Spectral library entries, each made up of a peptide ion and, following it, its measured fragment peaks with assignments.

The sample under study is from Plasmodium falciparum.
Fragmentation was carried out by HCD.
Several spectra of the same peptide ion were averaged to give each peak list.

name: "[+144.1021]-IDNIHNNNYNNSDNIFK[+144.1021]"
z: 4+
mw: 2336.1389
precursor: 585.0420
peak_mz: [101.071,102.055,110.072,129.103,133.061,136.076,145.109,147.113,175.119,183.114,184.073,185.057,200.140,202.083,212.068,228.135,228.182,229.094,230.078,259.153,261.158,291.216,301.200,358.221,362.254,369.208,373.223,378.249,404.302,405.260,426.231,436.281,438.285,477.281,483.252,487.266,491.334,517.763,526.275,531.760,535.304,540.274,551.370,572.356,590.402,592.308,599.295,600.351,606.341,607.808,621.806,663.346,665.414,670.314,678.827,727.338,735.848,763.417,778.373,780.448,821.437,822.345,828.365,851.455]
relInt: [6,7,26,11,6,33,14,5,5,5,8,5,10,7,11,5,6,16,10,5,5,83,5,5,18,7,6,11,8,9,10,6,100,10,15,37,14,6,9,8,10,38,12,10,9,9,6,36,8,12,16,7,10,8,15,6,6,4,7,6,5,7,5,5]
ann: [null,null,"imm. H",null,null,"imm. Y","cleaved tag",null,null,null,"int NS-H2O",null,"int NI-CO","int NS",null,"int NI",null,"int NN","int DN",null,"int IF","y1",null,null,null,"b5 2+","b2",null,null,null,"b6 2+",null,"y2",null,"b7 2+","b3",null,null,null,"b8-NH3 2+",null,"b8 2+","y3","a4",null,null,null,"b4",null,null,"b9 2+",null,"y4","b10-NH3 2+","b10 2+","b11-NH3 2+","b11 2+","y5-NH3",null,"y5",null,null,"b13-NH3 2+","b6"]
Probability correct: 99%